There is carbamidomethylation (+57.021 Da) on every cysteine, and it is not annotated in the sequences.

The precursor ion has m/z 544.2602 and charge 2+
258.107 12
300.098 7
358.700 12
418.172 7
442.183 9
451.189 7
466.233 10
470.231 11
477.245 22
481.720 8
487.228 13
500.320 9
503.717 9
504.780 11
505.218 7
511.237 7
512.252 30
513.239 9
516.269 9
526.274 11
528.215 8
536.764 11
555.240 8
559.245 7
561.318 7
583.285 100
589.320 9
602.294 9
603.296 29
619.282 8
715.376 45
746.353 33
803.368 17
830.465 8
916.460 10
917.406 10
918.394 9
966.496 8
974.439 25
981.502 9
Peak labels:
487.228	b5-H2O
512.252	y4
559.245	b6-NH3
583.285	y5
746.353	y6
803.368	y7
917.406	y8
974.439	y9
Peptide: LGNGYAYSSR
Estimated confidence: very high, 99%
Alternatives: none
Elemental formula: C47H70N14O16
Theoretical neutral mass: 1086.5094 Da
Precursor mass error: -3.3 ppm
Share of listed intensity explained: 40%
Cleavages seen: 6 of 9
Organism: Caulobacter vibrioides
Residues the ladder does not order: Y7-R10

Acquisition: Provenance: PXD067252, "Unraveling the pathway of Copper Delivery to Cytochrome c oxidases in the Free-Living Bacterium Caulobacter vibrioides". Taxonomy: Caulobacter vibrioides NA1000. Sample details: strain: NA1000; material: whole cells. The proteins underwent trypsin digestion. MS instrument: timsTOF Pro.